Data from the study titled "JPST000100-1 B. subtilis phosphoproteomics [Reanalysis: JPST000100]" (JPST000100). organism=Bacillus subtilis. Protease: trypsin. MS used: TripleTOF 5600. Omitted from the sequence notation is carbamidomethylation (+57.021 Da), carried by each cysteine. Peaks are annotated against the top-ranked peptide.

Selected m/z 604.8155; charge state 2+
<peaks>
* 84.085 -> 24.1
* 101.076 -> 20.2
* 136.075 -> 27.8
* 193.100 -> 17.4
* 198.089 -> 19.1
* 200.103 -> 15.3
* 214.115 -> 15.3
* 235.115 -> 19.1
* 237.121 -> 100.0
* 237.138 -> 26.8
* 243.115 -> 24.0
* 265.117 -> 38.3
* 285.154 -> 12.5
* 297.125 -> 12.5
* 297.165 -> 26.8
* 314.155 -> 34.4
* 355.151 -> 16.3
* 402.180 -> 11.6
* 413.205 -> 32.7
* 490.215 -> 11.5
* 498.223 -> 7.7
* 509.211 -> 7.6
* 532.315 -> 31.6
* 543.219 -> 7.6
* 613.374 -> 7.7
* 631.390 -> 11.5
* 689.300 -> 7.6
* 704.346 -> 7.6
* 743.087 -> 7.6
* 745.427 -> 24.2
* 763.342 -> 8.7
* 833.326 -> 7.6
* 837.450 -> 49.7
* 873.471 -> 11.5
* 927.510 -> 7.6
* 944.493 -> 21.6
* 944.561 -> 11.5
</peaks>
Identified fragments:
| m/z | ion |
|---|---|
| 237.121 | a2 |
| 265.117 | b2 |
| 532.315 | y5 |
| 136.075 | imm. Y |
| 745.427 | y7 |
| 873.471 | y8 |
| 613.374 | y6-H2O |
Matches:
* TYAQNVISNAK (confidence 90%)
Modified residues: none | Elemental formula: C52H85N15O18 | Mass error: -2.7 ppm | Bonds covered: 4 of 10 | Protein match: Serine hydroxymethyltransferase (glyA, P39148) | Residues: 280-290 | Measured neutral mass: 1207.616 Da | Order not fixed by the main ion series: T1-Y2, N5-V6, I7-K11